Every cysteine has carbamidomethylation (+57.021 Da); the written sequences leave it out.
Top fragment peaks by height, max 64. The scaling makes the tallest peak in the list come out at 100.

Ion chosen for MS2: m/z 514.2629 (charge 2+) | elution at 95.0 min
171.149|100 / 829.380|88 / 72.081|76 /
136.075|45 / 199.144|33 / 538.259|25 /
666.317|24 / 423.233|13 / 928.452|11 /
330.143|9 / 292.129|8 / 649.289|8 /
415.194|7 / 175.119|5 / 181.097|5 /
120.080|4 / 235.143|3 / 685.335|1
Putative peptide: VVYQDFTR
Confidence in the match: very strong
Precursor error: -2.1 ppm
Bonds covered: 6 of 7
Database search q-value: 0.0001
Source protein: 2,3-bisphosphoglycerate-independent phosphoglycerate mutase (gpmI, Q88CX4)
Species: Pseudomonas putida
Observed mass: 1026.511 Da
Order not shown by the fragments: F6-T7
Identified fragments:
y1 175.12
y3 423.23
y4 538.26
y5 666.32
y6 829.38
y6^2 415.19
y7 928.45
b2 199.14
y5-NH3 649.29
a2 171.15
int(YQ) 292.13
Imm-V 72.08
Imm-F 120.08
Imm-Y 136.08

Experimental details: The biological source of the sample is Pseudomonas putida KT2440. Conditions of this sample: strain: PaW85 (KT2440 isogenic); material: whole cells; genotype: truA deletion; medium: M9 glucose + casamino acids; time: mid-log phase. The protease here was trypsin. Recorded on LTQ Orbitrap XL.